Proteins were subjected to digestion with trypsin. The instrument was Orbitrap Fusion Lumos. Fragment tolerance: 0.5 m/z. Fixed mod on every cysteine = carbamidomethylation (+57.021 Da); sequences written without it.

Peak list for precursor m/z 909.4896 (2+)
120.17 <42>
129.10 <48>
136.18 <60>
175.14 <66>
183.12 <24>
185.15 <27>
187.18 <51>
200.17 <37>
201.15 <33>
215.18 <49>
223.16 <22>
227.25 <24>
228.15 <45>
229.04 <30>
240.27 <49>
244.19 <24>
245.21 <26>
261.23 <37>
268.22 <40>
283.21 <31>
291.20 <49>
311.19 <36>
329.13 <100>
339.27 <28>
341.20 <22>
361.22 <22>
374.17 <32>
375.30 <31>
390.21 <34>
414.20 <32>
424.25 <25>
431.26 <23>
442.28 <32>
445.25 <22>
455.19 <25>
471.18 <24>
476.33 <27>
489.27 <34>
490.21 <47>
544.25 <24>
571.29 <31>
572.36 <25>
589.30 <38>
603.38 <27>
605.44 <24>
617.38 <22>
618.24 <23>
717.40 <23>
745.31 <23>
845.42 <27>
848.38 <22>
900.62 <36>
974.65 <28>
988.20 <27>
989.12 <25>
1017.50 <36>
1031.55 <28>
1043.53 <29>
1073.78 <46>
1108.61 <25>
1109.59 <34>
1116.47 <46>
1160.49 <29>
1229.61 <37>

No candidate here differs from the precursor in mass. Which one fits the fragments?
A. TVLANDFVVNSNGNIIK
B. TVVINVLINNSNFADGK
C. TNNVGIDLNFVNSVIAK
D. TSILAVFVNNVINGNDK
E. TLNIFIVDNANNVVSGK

The answer is E.

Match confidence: 0.99
Annotation:
291.20  y3
390.21  y4
489.27  y5
603.38  y6
717.40  y7
1017.50  y10
1116.47  y11
1229.61  y12
745.31  y14 2+
215.18  b2
329.13  b3
442.28  b4
589.30  b5
129.10  y1-H2O
471.18  y5-H2O
311.19  b3-H2O
424.25  b4-H2O
571.29  b5-H2O
187.18  a2
414.20  a4
900.62  parent-H2O 2+
120.17  Imm-F